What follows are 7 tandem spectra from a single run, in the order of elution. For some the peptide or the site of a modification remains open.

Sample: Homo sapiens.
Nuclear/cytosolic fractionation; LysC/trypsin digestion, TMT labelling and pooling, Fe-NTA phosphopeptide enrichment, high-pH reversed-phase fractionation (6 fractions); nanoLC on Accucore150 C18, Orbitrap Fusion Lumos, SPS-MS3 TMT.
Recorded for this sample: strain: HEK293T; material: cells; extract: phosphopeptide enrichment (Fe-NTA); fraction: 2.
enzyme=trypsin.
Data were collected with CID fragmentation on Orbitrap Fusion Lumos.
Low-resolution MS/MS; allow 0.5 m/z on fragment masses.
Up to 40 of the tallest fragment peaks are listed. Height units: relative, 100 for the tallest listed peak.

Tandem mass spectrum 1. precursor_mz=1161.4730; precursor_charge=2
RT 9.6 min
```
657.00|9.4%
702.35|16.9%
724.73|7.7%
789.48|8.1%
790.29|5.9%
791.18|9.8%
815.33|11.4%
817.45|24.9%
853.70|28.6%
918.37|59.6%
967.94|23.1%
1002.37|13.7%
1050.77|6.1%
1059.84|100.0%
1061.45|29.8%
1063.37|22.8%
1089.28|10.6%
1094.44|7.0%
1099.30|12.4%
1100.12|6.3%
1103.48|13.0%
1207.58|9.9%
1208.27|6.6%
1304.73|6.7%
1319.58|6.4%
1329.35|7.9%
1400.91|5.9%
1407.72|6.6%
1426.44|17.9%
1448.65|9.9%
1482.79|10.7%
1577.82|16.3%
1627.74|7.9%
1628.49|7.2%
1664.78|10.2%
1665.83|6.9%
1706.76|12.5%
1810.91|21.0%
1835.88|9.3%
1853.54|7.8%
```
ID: (+229.16)-K(+229.16)DDEDEEEEEEVS(+79.97)DS
Estimated confidence: 80%
Competing matches: (+229.16)-K(+229.16)DDEDEEEEEEVSDS(+79.97) 20%
Protein's organism: Homo sapiens; Measured neutral mass: 2320.931 Da
Peaks accounted for (best match): b14-98^2 1059.84, b11^2 or a4 918.37, b5 1061.45, b3 817.45, b12^2 967.94, b2 702.35, b9 1577.82, b13-98^2 1002.37, b10 1706.76, b8 1448.65, b11 1835.88, a3 789.48, b8^2 724.73, b7 1319.58

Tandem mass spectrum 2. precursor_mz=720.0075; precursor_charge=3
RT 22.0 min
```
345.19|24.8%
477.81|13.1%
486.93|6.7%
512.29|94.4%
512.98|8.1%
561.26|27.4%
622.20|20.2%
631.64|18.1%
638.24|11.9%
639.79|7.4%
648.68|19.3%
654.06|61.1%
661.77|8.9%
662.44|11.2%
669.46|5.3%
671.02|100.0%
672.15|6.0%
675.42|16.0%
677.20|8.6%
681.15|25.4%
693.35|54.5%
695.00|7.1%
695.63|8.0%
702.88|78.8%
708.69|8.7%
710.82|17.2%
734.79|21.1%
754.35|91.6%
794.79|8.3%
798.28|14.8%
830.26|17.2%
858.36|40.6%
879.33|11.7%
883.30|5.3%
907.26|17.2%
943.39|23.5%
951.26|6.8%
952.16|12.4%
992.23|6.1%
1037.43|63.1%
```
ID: (+229.16)-DGPGLERS(+79.97)PGEPGGAAPER
Estimated confidence: 99%
Cleavages seen: 8 of 18; Protein's organism: Homo sapiens; Measured neutral mass: 2157.001 Da
Peaks accounted for: b8-98^2 512.29, y8 754.35, b11^2 702.88, y11 1037.43, b11-98^2 654.06, y18-98^2 858.36, b8^2 or b9-98^2 561.26, y13^2 681.15, b1 345.19, b18-98^2 943.39, y18^2 907.26, b6 798.28, b7^2 477.81, b10^2 638.24, b15-98^2 794.79, b18^2 992.23, b5 669.46, y9 883.30

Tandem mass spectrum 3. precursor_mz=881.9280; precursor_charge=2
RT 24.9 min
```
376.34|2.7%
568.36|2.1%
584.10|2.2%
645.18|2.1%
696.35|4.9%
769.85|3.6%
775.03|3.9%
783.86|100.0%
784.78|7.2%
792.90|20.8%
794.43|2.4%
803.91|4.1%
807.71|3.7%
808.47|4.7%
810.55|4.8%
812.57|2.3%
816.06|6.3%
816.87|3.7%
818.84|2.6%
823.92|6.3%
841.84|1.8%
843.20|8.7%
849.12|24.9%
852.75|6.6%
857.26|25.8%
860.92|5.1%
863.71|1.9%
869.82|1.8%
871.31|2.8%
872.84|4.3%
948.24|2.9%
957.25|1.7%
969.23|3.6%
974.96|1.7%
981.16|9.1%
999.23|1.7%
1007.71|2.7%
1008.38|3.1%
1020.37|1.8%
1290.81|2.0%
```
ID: (+229.16)-RLS(+79.97)QPES(+79.97)AEK(+229.16)
Estimated confidence: 90%
Cleavages seen: 2 of 9; Protein's organism: Homo sapiens; Measured neutral mass: 1761.841 Da
Peaks accounted for: b4-98 696.35, y1 376.34, b4 794.43, y8-98^2 584.10, b3-98 568.36

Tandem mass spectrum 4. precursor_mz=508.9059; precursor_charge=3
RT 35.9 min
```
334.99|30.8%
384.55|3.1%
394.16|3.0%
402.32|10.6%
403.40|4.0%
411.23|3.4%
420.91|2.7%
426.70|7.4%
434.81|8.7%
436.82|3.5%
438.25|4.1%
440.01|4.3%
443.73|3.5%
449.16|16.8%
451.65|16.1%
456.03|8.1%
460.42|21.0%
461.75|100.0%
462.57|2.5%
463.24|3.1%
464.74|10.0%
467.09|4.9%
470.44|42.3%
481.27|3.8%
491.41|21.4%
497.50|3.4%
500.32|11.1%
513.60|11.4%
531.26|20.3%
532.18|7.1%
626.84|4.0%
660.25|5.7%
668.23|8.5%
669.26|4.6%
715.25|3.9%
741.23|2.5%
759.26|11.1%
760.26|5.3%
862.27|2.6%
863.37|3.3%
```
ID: (+229.16)-ETS(+79.97)MVHELNR
Estimated confidence: 60%
Competing matches: (+229.16)-ET(+79.97)SMVHELNR 10%
Measured neutral mass: 1523.696 Da
Peaks accounted for (best match): y5^2 334.99, b2 460.42, y4 531.26, b7-98^2 513.60, b5-98 759.26, y3 402.32, y5 668.23, y4 M+1 532.18, b4-98 660.25, b5-98 M+1 760.26, y5 M+1 669.26, b9-98^2 626.84, y3 M+1 403.40

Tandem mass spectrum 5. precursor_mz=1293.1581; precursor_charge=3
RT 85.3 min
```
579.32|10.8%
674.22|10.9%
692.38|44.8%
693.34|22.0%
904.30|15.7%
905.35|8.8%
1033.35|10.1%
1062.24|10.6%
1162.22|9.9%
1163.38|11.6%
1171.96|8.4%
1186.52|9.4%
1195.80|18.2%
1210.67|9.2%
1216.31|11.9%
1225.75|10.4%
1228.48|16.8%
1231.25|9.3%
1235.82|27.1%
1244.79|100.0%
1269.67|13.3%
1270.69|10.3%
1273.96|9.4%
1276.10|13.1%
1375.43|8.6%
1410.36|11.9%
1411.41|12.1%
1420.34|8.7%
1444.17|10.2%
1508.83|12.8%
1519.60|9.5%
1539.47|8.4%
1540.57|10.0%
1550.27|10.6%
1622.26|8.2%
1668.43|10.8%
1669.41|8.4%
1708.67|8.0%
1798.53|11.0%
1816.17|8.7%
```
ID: (+229.16)-VYSLPDGTFS(+79.97)SDEDEEEEEEEEEEEEEEET
Estimated confidence: 25%
Competing matches: (+229.16)-VYSLPDGTFSS(+79.97)DEDEEEEEEEEEEEEEEET 20%; (+229.16)-VYSLPDGT(+79.97)FSSDEDEEEEEEEEEEEEEEET 5%; (+229.16)-VYSLPDGTFSSDEDEEEEEEEEEEEEEEET(+79.97) 5%
Measured neutral mass: 3876.452 Da
Peaks accounted for (best match): b4 692.38, b4 M+1 693.34, b6 904.30, y11 M+1 1411.41, y11 1410.36, b4-18 674.22, y13 1668.43, b3 579.32, b8 1062.24, b6 M+1 905.35, y13 M+1 1669.41, y12 1539.47

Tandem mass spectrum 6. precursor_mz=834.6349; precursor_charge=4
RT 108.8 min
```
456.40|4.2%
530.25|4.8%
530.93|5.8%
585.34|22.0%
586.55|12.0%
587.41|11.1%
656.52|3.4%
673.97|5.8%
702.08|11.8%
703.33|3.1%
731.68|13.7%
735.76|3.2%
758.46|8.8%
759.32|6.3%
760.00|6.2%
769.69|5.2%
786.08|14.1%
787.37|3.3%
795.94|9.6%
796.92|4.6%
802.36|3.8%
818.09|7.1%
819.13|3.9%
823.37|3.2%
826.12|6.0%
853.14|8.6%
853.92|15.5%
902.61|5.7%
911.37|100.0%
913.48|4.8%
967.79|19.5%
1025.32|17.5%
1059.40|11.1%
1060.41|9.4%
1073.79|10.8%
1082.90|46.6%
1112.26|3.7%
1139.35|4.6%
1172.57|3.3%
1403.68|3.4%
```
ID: (+229.16)-ILEPDDFLDDLDDEDYEEDT(+79.97)PK(+229.16)R
Estimated confidence: 60%
Competing matches: (+229.16)-ILEPDDFLDDLDDEDY(+79.97)EEDTPK(+229.16)R 35%
Protein's organism: Homo sapiens; Measured neutral mass: 3334.510 Da
Peaks accounted for (best match): y12^2 911.37, y15^2 1082.90, b3 585.34, y13^2 967.79, y14^2 1025.32, y9^2 731.68, b10^2 702.08, b7 1059.40, y15-18^2 or y15-17^2 1073.79, y10^2 795.94, b7 M+1 1060.41, b11^2 758.46, y11^2 or y19-98^3 853.14, y16^3 760.00, y8^2 673.97, y16^2 1139.35, b2 456.40, b8 1172.57

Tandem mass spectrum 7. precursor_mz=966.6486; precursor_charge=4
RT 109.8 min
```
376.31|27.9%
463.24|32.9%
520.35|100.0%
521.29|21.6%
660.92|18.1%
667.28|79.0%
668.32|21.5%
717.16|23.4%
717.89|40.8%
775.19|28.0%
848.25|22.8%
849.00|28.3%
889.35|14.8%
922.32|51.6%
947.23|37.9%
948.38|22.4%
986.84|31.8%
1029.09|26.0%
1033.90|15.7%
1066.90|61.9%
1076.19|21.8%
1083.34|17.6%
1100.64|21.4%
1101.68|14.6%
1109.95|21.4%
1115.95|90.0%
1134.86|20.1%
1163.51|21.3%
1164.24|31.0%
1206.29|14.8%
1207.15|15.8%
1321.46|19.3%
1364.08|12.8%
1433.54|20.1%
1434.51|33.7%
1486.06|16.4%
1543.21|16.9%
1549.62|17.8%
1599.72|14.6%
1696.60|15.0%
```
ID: (+229.16)-DDNDEEEEDIDFFEDIDS(+79.97)DEDEGGLFGSK(+229.16)
Estimated confidence: 90%
Cleavages seen: 11 of 28; Protein's organism: Homo sapiens; Measured neutral mass: 3862.565 Da
Peaks accounted for: y3 520.35, y4 667.28, b6 or y15^2 947.23, y2 463.24, b14^2 986.84, y12^2 or b11^2 775.19, y1 376.31, b12^2 848.25, b7 or y17-18^2 1076.19, y3 M+1 521.29, y4 M+1 668.32, b16^2 1100.64, b10 1433.54, y21-17^2 or y21-18^2 1321.46, b9^2 660.92, y12 1549.62, y19-18^2 1207.15, y14^2 889.35